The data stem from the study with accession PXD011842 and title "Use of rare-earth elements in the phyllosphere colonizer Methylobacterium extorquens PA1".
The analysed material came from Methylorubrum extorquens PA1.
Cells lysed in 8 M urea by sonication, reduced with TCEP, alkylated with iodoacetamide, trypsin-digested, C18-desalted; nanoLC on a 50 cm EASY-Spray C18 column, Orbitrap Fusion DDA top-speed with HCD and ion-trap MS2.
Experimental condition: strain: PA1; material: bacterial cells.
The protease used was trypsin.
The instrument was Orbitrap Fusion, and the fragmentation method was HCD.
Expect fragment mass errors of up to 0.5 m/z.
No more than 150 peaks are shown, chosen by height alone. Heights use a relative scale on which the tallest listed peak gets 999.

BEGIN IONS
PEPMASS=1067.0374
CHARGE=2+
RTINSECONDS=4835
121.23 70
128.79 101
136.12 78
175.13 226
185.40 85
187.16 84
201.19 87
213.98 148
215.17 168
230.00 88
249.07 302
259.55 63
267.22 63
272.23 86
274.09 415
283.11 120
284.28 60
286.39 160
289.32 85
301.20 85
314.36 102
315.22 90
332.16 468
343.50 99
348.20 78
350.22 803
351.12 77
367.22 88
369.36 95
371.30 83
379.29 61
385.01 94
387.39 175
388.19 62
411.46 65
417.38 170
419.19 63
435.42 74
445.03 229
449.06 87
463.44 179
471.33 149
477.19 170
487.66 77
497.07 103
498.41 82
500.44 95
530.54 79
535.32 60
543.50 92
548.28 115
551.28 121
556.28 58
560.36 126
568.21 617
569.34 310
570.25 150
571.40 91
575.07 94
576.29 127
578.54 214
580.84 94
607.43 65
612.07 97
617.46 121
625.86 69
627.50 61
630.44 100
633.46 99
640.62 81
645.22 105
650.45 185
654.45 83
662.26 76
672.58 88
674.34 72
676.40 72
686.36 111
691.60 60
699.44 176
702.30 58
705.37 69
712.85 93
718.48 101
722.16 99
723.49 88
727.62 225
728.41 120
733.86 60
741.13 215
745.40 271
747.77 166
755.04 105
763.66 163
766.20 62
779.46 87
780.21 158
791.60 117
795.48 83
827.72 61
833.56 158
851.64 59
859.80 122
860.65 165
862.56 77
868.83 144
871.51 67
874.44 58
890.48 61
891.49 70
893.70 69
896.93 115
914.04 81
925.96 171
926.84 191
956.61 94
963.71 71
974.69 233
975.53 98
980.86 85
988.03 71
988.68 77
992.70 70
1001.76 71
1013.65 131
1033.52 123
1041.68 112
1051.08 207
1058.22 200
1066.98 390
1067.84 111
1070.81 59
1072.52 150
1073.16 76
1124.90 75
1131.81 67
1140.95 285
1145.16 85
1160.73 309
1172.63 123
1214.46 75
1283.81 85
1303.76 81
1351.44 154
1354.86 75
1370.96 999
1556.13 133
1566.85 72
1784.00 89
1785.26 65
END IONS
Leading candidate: TM(ox)TIDGQPIWNGTSDLIVR (99%)
Mods: oxidation on M2
Elemental formula: C92H149N25O31S
Calculated monoisotopic mass: 2132.0572 Da
Error: +1.4 ppm
Backbone bonds with an ion: 12 of 18
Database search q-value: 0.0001
Stretches of unproven order: T1-M2, G6-Q7, P8-I9, G12-D15
Interpreted peaks: 175.13 = y1, 249.07 = b2, 274.09 = y2, 332.16 = b3-H2O, 350.22 = b3, 351.12 = b3 isotope, 369.36 = y3-H2O, 387.39 = y3, 388.19 = y3 isotope, 435.42 = a4, 463.44 = b4, 500.44 = y4, 560.36 = b5-H2O, 578.54 = b5, 607.43 = a6, 617.46 = b6-H2O, 745.40 = b7-H2O, 860.65 = y8, 956.61 = b9-NH3 or y9-H2O, 974.69 = y9, 975.53 = y9 isotope, 1058.22 = precursor-H2O++, 1160.73 = y10, 1370.96 = y12, 1556.13 = y14, 1784.00 = y16